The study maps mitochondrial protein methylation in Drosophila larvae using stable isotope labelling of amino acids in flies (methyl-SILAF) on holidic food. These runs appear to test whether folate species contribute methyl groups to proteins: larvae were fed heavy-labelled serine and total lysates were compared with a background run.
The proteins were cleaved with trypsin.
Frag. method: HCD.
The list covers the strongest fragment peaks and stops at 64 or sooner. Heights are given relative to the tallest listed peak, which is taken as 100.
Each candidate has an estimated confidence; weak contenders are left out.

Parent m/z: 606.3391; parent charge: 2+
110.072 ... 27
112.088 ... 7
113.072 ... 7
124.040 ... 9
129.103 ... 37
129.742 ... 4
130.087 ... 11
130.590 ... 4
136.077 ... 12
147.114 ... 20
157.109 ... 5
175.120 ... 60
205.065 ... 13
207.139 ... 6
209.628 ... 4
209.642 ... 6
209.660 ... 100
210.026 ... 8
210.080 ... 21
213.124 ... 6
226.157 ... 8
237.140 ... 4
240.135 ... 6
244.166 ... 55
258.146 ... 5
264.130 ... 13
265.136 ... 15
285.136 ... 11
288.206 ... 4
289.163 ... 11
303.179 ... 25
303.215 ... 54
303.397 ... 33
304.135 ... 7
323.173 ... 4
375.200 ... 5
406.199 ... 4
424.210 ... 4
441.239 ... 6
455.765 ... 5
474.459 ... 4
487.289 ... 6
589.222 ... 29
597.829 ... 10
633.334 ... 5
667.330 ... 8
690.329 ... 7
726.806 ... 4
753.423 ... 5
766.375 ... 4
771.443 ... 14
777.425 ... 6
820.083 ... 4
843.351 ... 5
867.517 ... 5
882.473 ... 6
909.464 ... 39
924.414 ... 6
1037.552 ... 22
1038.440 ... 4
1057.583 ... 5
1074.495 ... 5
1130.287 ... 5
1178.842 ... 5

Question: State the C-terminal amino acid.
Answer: R = arginine.

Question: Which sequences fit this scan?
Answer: HFRPEIEKR
Reliability: firm
Alternative assignments: -

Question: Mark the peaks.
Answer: 110.072 [imm H]; 112.088 [imm R-NH3]; 157.109 [y(1)-H2O]; 175.120 [y(1)]; 285.136 [b(2)]; 303.215 [y(2)]; 424.210 [b(3)-NH3]; 441.239 [b(3)]; 455.765 [y(7)-NH3²⁺]; 597.829 [precursor-NH3²⁺]; 667.330 [b(5)]; 753.423 [y(6)-H2O]; 771.443 [y(6)]; 909.464 [b(7)]; 1037.552 [b(8)]; 1057.583 [y(8)-NH3]